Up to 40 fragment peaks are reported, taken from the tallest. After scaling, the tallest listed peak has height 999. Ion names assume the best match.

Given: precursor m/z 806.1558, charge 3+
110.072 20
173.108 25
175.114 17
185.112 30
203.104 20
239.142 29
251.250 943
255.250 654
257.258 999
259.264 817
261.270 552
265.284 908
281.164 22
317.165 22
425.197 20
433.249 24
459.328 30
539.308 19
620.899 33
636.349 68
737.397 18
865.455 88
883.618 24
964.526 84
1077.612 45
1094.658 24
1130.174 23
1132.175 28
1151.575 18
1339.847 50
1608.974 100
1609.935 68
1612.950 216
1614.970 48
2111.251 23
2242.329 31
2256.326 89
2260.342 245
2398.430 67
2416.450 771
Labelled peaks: {"883.618": "y2 +K(tmtpro)K(tmtpro)", "620.899": "y6^2", "1339.847": "y7 +V", "636.349": "b3 +(tmtpro)-TTE", "737.397": "b4 +T", "865.455": "b5 +Q", "964.526": "b6 +V", "1077.612": "b7 +L", "2416.450": "precursor"}
Candidate: (tmtpro)-TTETQVLVASAQK(tmtpro)K(tmtpro)
Probability: 90%
PTMs: a TMTpro tag on the N-terminus, a TMTpro tag on K13 and a TMTpro tag on K14
Formula: C88[13C]21H189N21[15N]6O32
Precursor mass error: -2.6 ppm
Intensity explained: 16%
Bonds covered: 7 of 13
Neutral mass: 2415.446 Da

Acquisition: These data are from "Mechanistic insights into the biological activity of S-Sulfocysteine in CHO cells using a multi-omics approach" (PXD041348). Sample species: Cricetulus griseus. Digestion protease: trypsin. Data were collected on timsTOF Pro.